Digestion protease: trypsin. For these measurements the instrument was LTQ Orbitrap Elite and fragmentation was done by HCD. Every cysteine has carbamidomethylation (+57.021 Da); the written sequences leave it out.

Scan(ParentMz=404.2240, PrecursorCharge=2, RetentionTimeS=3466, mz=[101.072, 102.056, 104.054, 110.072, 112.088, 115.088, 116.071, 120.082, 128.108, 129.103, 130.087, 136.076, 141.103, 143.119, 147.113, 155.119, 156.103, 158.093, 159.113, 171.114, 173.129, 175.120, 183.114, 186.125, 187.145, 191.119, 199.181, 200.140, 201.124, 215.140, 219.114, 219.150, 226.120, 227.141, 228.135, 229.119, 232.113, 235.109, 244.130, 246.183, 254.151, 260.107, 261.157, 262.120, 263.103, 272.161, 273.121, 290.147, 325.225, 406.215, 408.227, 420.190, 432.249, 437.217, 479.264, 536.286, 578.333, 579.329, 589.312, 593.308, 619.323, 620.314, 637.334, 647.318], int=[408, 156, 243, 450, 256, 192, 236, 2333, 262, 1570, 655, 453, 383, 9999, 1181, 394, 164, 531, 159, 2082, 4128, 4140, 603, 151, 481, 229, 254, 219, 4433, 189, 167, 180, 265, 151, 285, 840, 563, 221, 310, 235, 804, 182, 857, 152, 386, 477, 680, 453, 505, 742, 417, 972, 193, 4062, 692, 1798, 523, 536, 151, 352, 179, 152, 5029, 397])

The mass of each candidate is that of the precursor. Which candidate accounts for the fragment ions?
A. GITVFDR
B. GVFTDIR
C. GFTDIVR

GITVFDR, choice A. b and y ions that find a matching peak: 7 for A, 1 for B and 1 for C.

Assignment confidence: 0.99
Labelled peaks: y1 (175.120), y2 (290.147), y3 (437.217), y4 (536.286), y5 (637.334), b2 (171.114), b3 (272.161), y1-NH3 (158.093), y2-NH3 (273.121), y3-NH3 (420.190), y5-H2O (619.323), b3-H2O (254.151), a2 (143.119), internal-TV-CO (173.129), internal-TV-H2O (183.114), internal-IT-CO (187.145), internal-TV (201.124), internal-IT (215.140), internal-FD-CO (235.109), internal-FD (263.103), imm R-NH3 (112.088), imm F (120.082)